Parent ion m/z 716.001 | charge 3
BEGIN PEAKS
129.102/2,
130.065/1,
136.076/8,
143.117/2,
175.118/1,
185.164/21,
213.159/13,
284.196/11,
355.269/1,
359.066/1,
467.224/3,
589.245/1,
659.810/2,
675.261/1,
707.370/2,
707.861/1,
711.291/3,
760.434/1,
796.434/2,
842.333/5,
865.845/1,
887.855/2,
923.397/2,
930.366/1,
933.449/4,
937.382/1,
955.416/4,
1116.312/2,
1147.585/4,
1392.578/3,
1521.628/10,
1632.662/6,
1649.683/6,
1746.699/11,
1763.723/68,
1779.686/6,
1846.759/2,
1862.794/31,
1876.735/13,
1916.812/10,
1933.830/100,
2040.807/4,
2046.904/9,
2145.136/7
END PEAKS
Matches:
1) VLAVNQENEH(cam)LMEDYER - 0.50
2) VLAVNQENE(cam)HLMEDYER - 0.20
Measured neutral mass: 2144.981 Da
Fragment matches (top candidate): 175.118 = y1, 467.224 = y3, 711.291 = y5, 842.333 = y6, 955.416 = y7, 1392.578 = y10, 1521.628 = y11, 1649.683 = y12, 1763.723 = y13, 1862.794 = y14, 1933.830 = y15, 2046.904 = y16, 213.159 = b2, 284.196 = b3, 1632.662 = y12-NH3, 1746.699 = y13-NH3, 1916.812 = y15-NH3, 185.164 = a2, 136.076 = Y immonium

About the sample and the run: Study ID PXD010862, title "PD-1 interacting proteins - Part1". In terms of species, the sample is from Mus musculus. Recorded for this sample: material: CD4+ effector T cells; extract: Strep-Tactin affinity purification of PD-1 complexes. Digested with trypsin. Measurements were performed with Orbitrap Fusion Lumos as the instrument. Note that fragments of known charge are reported as if singly charged.